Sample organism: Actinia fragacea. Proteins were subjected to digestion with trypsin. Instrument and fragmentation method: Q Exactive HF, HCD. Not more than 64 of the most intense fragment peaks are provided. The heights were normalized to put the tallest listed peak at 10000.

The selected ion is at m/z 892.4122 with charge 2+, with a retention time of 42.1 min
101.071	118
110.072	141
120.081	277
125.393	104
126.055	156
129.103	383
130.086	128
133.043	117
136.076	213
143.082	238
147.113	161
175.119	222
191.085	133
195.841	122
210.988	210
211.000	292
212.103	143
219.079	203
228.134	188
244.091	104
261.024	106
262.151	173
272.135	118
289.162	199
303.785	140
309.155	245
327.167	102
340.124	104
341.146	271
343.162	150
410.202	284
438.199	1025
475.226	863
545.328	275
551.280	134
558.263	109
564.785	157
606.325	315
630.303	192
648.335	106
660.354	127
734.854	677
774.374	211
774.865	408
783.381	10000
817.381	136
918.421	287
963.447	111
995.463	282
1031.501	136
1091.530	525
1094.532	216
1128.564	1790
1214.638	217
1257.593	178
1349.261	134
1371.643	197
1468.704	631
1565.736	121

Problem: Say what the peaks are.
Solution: y(1)+ 175.12, y(2)+ 289.16, y(4)+ 475.23, y(7)+ 817.38, y(8)+ 918.42, y(9)+ 1031.50, y(10)+ 1128.56, y(10)++ 564.79, y(11)+ 1257.59, y(12)+ 1371.64, y(13)+ 1468.70, y(13)++ 734.85, y(14)+ 1565.74, y(14)++ 783.38, b(2)+ 219.08, y(2)-NH3+ 272.14, y(14)-H2O++ 774.37, y(14)-NH3++ 774.87, a(2)+ 191.09, PN internal 212.10, NI internal 228.13, NE internal 244.09, PPN internal 309.16, PNE internal 341.15, NID internal 343.16, PPNE internal 438.20, PNEPL internal 551.28, PPNEPL internal 648.34

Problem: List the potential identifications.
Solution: SMPPNEPLTNIDGENR
Certainty: 0.90

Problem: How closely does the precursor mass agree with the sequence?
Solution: theoretical_mz=892.4176; error=-6.1 ppm.